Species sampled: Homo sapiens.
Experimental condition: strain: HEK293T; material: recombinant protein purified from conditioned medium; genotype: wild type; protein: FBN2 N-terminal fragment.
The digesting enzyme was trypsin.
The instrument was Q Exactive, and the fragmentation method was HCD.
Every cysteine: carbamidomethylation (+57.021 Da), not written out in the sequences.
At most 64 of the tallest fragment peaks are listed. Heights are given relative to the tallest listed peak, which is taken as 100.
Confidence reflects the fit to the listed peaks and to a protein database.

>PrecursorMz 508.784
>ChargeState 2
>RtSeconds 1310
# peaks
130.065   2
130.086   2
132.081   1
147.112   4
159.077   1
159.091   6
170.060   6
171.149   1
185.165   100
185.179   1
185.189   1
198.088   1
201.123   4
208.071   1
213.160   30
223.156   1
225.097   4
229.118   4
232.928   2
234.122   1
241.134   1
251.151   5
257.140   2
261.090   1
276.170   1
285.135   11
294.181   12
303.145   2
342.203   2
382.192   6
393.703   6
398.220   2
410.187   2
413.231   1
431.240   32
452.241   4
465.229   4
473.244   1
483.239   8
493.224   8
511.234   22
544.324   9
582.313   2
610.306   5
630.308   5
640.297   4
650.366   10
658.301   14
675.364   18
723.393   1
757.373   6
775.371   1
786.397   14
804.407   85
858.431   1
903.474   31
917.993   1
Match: IVEMIHFK
How sure: 0.99
Other possibilities: none
PTMs: none
Theoretical neutral mass: 1015.5525 Da
Matched intensity: 80%
Backbone bonds with an ion: 7 of 7
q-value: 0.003
Source protein: Stanniocalcin-2 (STC2, O76061)
Position in protein: 156-163
Precursor neutral mass: 1015.553 Da
Residues whose order the peaks leave open: none
What each peak is: 130.086 y1-NH3 | 147.112 y1 | 185.165 a2 | 201.123 internal VE-CO | 213.160 b2 | 223.156 internal IH-CO | 229.118 internal VE | 251.151 internal IH | 257.140 internal HF-CO | 261.090 internal EM | 276.170 y2-H2O | 285.135 internal HF | 294.181 y2 | 342.203 b3 | 382.192 internal MIH | 393.703 y6-H2O++ | 398.220 internal IHF | 413.231 y3-H2O | 431.240 y3 | 452.241 y7++ | 473.244 b4 | 511.234 internal EMIH | 544.324 y4 | 675.364 y5 | 723.393 b6 | 786.397 y6-H2O | 804.407 y6 | 903.474 y7